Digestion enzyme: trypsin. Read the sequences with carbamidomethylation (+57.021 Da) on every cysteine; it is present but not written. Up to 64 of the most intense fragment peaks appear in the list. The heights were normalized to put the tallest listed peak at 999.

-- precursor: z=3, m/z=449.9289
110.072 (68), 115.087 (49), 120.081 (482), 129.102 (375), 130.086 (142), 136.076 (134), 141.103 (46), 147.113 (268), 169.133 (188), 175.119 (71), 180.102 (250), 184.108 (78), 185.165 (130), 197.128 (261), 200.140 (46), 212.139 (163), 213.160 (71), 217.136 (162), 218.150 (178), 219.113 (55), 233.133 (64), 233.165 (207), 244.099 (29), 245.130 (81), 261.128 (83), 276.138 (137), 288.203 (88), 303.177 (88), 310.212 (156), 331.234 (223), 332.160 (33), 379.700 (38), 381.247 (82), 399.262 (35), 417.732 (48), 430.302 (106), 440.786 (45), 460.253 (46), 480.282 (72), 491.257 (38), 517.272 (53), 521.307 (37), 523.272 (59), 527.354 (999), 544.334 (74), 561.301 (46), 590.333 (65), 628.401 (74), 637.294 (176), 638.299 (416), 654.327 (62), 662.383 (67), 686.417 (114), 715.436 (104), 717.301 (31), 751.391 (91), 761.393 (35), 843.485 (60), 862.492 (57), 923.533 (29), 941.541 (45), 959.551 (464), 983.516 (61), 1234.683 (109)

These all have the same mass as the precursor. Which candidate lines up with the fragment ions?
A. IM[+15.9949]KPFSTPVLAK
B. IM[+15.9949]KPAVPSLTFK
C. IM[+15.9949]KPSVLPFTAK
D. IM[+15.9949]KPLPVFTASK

A.

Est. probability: 99%
Fragment matches: [(120.081, "imm F"), (129.102, "y1-H2O"), (130.086, "y1-NH3"), (147.113, "y1"), (185.165, "int VL-CO"), (197.128, "b2-CH4SO"), (200.140, "y2-H2O"), (213.160, "int VL"), (218.150, "y2"), (233.133, "a2"), (245.130, "int PF"), (261.128, "b2"), (276.138, "int M[+15.9949]K"), (310.212, "int PVL"), (331.234, "y3"), (332.160, "int PFS"), (381.247, "int PVLA"), (430.302, "y4"), (460.253, "int KPFS"), (480.282, "y9^2"), (527.354, "y5"), (544.334, "y10^2"), (628.401, "y6"), (715.436, "y7"), (862.492, "y8"), (941.541, "y9-H2O"), (959.551, "y9"), (1234.683, "y11")]